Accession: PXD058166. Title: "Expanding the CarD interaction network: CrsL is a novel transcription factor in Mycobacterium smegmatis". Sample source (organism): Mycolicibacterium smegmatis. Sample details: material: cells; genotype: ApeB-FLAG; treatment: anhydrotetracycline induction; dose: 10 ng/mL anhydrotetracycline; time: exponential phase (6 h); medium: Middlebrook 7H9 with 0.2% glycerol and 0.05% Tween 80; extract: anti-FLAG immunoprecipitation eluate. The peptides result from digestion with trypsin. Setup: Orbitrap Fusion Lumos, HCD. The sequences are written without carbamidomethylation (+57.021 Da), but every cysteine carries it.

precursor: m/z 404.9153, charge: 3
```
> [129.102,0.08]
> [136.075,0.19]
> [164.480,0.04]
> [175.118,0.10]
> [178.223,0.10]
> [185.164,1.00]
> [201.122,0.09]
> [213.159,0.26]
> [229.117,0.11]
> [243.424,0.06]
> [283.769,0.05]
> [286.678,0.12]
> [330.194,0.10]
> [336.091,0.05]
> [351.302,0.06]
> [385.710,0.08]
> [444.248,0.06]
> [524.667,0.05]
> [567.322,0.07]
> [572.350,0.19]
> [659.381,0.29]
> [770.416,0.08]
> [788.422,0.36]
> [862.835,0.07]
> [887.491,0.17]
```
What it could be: {"LVIVESPTKAR": 0.99}
Modifications: none | Elemental formula: C54H97N15O16 | Calculated monoisotopic mass: 1211.7238 Da | Matched intensity: 79% | From protein: DNA topoisomerase 1 (topA, A0R5D9) | Organism: Mycolicibacterium smegmatis | Order not fixed by the main ion series: L1-V2, P7-A10
Ion assignments: 185.164 a2; 788.422 y7; 659.381 y6; 213.159 b2; 572.350 y5; 887.491 y8; 286.678 y5++; 229.117 int VE; 330.194 y6++; 175.118 y1; 201.122 int VE-CO; 770.416 y7-H2O; 385.710 y7-H2O++; 444.248 y8++